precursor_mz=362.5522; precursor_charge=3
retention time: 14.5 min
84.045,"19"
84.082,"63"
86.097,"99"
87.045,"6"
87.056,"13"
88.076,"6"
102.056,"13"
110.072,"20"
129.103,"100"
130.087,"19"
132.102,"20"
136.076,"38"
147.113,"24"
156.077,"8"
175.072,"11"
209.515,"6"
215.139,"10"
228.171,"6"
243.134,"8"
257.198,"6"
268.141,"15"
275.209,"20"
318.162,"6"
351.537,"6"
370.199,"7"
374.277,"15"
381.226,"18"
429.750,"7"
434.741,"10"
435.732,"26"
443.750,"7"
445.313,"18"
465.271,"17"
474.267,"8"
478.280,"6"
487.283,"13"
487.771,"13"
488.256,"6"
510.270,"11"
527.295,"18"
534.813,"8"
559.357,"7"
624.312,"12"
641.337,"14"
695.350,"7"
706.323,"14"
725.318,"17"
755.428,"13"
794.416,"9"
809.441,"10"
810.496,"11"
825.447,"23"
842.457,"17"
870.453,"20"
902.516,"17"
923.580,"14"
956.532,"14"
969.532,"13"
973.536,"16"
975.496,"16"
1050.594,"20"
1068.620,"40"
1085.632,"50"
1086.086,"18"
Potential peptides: {"QRLENAVKK": "near certain"}
Mods: none; Monoisotopic mass: 1084.6353 Da; Precursor error: -0.5 ppm; Share of listed intensity explained: 46%; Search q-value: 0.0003; Organism: Homo sapiens; Precursor neutral mass: 1084.635 Da; Order not shown by the fragments: Q1-E4
Assigned peaks:
84.045,"19" immonium E-H2O
84.082,"63" immonium K-NH3
86.097,"99" immonium L/I
87.045,"6" n/a
87.056,"13" immonium N
88.076,"6" n/a
102.056,"13" immonium E
110.072,"20" n/a
129.103,"100" y1-H2O
130.087,"19" y1-NH3
132.102,"20" n/a
136.076,"38" n/a
147.113,"24" y1
156.077,"8" n/a
175.072,"11" n/a
209.515,"6" n/a
215.139,"10" n/a
228.171,"6" n/a
243.134,"8" n/a
257.198,"6" y2-H2O
268.141,"15" b2-NH3
275.209,"20" y2
318.162,"6" n/a
351.537,"6" n/a
370.199,"7" n/a
374.277,"15" y3
381.226,"18" b3-NH3
429.750,"7" n/a
434.741,"10" n/a
435.732,"26" n/a
443.750,"7" n/a
445.313,"18" y4
465.271,"17" n/a
474.267,"8" n/a
478.280,"6" n/a
487.283,"13" n/a
487.771,"13" n/a
488.256,"6" n/a
510.270,"11" b4-NH3
527.295,"18" b4
534.813,"8" n/a
559.357,"7" y5
624.312,"12" b5-NH3
641.337,"14" b5
695.350,"7" b6-NH3
706.323,"14" n/a
725.318,"17" n/a
755.428,"13" n/a
794.416,"9" b7-NH3
809.441,"10" n/a
810.496,"11" n/a
825.447,"23" n/a
842.457,"17" n/a
870.453,"20" n/a
902.516,"17" n/a
923.580,"14" n/a
956.532,"14" n/a
969.532,"13" n/a
973.536,"16" n/a
975.496,"16" n/a
1050.594,"20" n/a
1068.620,"40" n/a
1085.632,"50" n/a
1086.086,"18" n/a

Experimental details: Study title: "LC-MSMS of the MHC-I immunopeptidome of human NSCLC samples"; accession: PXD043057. The sample comes from Homo sapiens. The sample: material: lung tumor tissue; clinical group: non-small cell lung carcinoma; extract: MHC class I immunoprecipitation (W6/32), eluted peptides. Note that the peptides were measured with no protease digestion. The instrument in this experiment was orbitrap.